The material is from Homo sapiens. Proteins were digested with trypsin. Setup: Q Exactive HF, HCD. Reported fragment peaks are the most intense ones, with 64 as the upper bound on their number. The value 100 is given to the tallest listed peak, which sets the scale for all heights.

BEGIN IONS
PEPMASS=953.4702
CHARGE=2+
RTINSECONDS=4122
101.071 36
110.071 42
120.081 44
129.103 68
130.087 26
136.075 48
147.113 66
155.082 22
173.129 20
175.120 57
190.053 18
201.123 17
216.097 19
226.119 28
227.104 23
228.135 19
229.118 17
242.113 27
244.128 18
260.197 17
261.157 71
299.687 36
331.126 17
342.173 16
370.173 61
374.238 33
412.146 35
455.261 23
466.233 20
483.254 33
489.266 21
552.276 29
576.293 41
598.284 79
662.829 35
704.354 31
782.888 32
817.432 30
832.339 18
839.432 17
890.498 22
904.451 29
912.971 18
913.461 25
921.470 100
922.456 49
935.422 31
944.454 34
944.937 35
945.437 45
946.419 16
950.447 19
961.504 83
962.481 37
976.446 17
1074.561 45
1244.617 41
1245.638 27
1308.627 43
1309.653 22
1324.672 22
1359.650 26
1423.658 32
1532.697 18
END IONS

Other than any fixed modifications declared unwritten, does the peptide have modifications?
Yes, the peptide carries oxidation on M8.

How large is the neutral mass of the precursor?
1904.926 Da [(m/z − 1.00728) × 2].

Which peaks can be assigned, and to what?
y1 +K 147.113, y2 +N 261.157, y3 +L 374.238, y4 +D 489.266, y5 +S 576.293, y6 +Q 704.354, y7 +L 817.432, y9 +GS 961.504, y10 +L 1074.561, y12 +SM(+15.99) 1308.627, y13 +D 1423.658, b2 +PG 155.082, b3 +S 242.113, b4 +Q 370.173, b5 +L 483.254, b6 +D 598.284, b8 +SM(+15.99) 832.339, b9 +L 945.437, b15 1532.697, y1-H2O 129.103, y1-NH3 130.087, y2-NH3 244.128, b5-NH3 466.233, a5 455.261, precursor-H2O^2 944.454, precursor-NH3^2 944.937, int(SL-CO) 173.129, int(SL) 201.123, int(SQ) 216.097, int(LN) 228.135, int(LD) 229.118, int(QSD) 331.126, Q immonium 101.071

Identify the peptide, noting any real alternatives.
PGSQLDSM(+15.99)LGSLQSDLNK
Probability: 0.99
Not ruled out: none in contention

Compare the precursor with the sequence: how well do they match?
Calculated m/z: 953.4648; error: +5.7 ppm.